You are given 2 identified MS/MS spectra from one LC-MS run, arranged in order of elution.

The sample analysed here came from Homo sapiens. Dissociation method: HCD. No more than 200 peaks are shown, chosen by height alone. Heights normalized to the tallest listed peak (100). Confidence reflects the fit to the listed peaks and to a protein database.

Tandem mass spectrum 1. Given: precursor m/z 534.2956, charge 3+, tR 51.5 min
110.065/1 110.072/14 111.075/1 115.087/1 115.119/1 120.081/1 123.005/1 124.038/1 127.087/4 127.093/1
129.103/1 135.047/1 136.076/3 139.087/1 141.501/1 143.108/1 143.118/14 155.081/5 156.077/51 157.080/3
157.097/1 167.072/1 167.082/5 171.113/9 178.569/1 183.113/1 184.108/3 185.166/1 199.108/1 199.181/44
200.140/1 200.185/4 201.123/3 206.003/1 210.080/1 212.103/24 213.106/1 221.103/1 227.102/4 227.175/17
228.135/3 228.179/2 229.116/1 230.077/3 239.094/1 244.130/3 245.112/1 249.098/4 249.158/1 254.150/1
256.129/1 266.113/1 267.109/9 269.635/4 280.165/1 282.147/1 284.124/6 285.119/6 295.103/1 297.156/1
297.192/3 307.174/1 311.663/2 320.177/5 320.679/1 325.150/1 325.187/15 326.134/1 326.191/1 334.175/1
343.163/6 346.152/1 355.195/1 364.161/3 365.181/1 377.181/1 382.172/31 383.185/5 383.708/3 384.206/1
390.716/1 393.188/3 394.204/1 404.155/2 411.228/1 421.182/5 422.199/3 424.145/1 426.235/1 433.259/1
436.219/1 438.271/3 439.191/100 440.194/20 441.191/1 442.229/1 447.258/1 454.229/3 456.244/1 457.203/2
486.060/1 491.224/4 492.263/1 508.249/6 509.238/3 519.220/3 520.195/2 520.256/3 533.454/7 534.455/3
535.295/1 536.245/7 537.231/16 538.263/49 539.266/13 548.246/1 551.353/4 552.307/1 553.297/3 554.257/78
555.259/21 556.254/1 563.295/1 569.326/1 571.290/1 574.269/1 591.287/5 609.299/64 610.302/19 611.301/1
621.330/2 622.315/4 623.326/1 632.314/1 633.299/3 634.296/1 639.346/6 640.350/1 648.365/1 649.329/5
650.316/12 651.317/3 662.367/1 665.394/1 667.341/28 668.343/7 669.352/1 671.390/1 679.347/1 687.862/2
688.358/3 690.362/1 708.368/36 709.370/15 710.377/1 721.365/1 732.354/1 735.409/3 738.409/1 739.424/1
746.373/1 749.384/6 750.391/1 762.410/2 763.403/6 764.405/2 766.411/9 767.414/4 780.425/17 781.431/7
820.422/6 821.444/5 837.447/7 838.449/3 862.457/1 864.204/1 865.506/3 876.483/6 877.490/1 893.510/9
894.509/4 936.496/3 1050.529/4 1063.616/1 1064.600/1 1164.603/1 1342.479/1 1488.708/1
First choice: LLPNLNDIVAVGPEH
Est. probability: 99%
Modified residues: none
Elemental formula: C72H117N19O22
Mass error: +1.8 ppm
Matched intensity: 78%
Explained peaks: 156.077 -> y1; 285.119 -> y2; 382.172 -> y3; 439.191 -> y4; 538.263 -> y5; 269.635 -> y5++; 609.299 -> y6; 708.368 -> y7; 821.444 -> y8; 411.228 -> y8++; 1050.529 -> y10; 687.862 -> y13++; 227.175 -> b2; 438.271 -> b4; 551.353 -> b5; 665.394 -> b6; 780.425 -> b7; 893.510 -> b8; 1063.616 -> b10; 267.109 -> y2-H2O; 364.161 -> y3-H2O; 421.182 -> y4-H2O; 520.256 -> y5-H2O; 591.287 -> y6-H2O; 690.362 -> y7-H2O; 679.347 -> y13-NH3++; 648.365 -> b6-NH3; 762.410 -> b7-H2O; 763.403 -> b7-NH3; 876.483 -> b8-NH3; 199.181 -> a2; 127.087 -> int GP-CO; 129.103 -> int VG-CO; 143.118 -> int VA-CO; 155.081 -> int GP; 157.097 -> int VG; 171.113 -> int VA; 184.108 -> int PN-CO; 199.108 -> int PE-CO; 200.140 -> int NL-CO; 212.103 -> int PN; 227.102 -> int PE; 228.135 -> int NL; 230.077 -> int ND; 254.150 -> int VGP; 266.113 -> int GPE-H2O; 284.124 -> int GPE; 325.187 -> int LPN; 343.163 -> int LND; 442.229 -> int NDIV; 456.244 -> int LNDI; 457.203 -> int NLND; 554.257 -> int PNLND; 667.341 -> int PNLNDI; 110.072 -> imm. H; 111.075 -> imm. H isotope; 157.080 -> y1 isotope; 200.185 -> a2 isotope; 213.106 -> int PN isotope; 228.179 -> b2 isotope; 326.191 -> int LPN isotope; 440.194 -> y4 isotope; 539.266 -> y5 isotope; 555.259 -> int PNLND isotope; 610.302 -> y6 isotope; 611.301 -> y6 2nd isotope; 668.343 -> int PNLNDI isotope; 669.352 -> int PNLNDI 2nd isotope; 688.358 -> y13++ isotope; 709.370 -> y7 isotope; 710.377 -> y7 2nd isotope; 764.405 -> b7-NH3 isotope; 781.431 -> b7 isotope; 877.490 -> b8-NH3 isotope; 894.509 -> b8 isotope

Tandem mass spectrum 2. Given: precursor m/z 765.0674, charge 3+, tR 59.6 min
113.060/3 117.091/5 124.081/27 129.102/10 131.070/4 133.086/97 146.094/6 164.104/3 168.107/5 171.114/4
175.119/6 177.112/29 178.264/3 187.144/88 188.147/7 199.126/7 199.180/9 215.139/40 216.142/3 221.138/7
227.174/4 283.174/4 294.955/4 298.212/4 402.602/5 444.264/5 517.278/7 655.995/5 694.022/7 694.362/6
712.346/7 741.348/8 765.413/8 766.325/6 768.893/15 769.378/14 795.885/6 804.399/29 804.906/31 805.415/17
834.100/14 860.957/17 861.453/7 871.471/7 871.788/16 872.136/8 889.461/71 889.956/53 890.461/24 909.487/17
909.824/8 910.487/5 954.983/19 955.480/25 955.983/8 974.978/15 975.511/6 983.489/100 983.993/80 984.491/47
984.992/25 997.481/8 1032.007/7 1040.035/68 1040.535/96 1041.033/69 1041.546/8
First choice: TLLGMGLALFRNHQSSYQTR
Est. probability: 99%
Modified residues: none
Elemental formula: C100H161N31O29S
Mass error: +0.3 ppm
Matched intensity: 72%
Explained peaks: 175.119 -> y1; 741.348 -> y6; 712.346 -> y11++; 768.893 -> y12++; 804.399 -> y13++; 860.957 -> y14++; 889.461 -> y15++; 954.983 -> y16++; 983.489 -> y17++; 655.995 -> y17+++; 1040.035 -> y18++; 215.139 -> b2; 795.885 -> y13-NH3++; 974.978 -> y17-NH3++; 187.144 -> a2; 171.114 -> int LG; 199.180 -> int LL-CO; 227.174 -> int LL; 298.212 -> int LAL; 188.147 -> a2 isotope; 216.142 -> b2 isotope; 804.906 -> y13++ isotope; 861.453 -> y14++ isotope; 889.956 -> y15++ isotope; 890.461 -> y15++ 2nd isotope; 955.480 -> y16++ isotope; 955.983 -> y16++ 2nd isotope; 983.993 -> y17++ isotope; 984.491 -> y17++ 2nd isotope; 984.992 -> y17++ 3rd isotope; 1040.535 -> y18++ isotope; 1041.033 -> y18++ 2nd isotope